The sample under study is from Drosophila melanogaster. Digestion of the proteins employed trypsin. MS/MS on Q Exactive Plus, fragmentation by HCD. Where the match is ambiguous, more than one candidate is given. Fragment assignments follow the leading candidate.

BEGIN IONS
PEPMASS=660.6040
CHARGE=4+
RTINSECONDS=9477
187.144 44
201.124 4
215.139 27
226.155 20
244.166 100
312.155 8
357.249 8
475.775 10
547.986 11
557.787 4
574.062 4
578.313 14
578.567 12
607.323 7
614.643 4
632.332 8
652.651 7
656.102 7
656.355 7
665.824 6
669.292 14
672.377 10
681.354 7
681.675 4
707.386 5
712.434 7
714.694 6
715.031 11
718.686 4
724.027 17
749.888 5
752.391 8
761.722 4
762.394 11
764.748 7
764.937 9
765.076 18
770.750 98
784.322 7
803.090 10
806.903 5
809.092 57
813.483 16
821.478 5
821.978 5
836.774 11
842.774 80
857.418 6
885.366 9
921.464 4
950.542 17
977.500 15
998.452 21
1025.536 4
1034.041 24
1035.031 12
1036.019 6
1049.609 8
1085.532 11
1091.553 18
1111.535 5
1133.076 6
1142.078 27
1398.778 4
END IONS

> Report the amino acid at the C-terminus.
Lysine (K).

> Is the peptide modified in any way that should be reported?
No, none.

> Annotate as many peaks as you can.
[(244.166, "y2 +PK"), (357.249, "y3 +L"), (712.434, "y6 +NQL"), (813.483, "y7 +T"), (950.542, "y8 +H"), (475.775, "y8++"), (1049.609, "y9 +V"), (672.377, "y11++ +FF"), (764.937, "y13++ +GK"), (821.478, "y14++ +I"), (547.986, "y14+++"), (770.750, "y20+++"), (578.313, "y20++++"), (809.092, "y21+++ +D"), (842.774, "y22+++ +T"), (632.332, "y22++++"), (215.139, "b2 +IT"), (998.452, "b9"), (1111.535, "b10 +I"), (1085.532, "b19++"), (724.027, "b19+++"), (1142.078, "b20++ +L"), (761.722, "b20+++"), (226.155, "y2-H2O"), (312.155, "b3-H2O"), (1133.076, "b20-H2O++"), (187.144, "a2"), (656.102, "parent-H2O++++"), (669.292, "PNRGED internal"), (578.567, "y20++++ M+1"), (656.355, "parent-H2O++++ M+1"), (821.978, "y14++ M+1")]

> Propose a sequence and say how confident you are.
- ITDPNRGEDIGKFFVHTNQLLPK (0.99)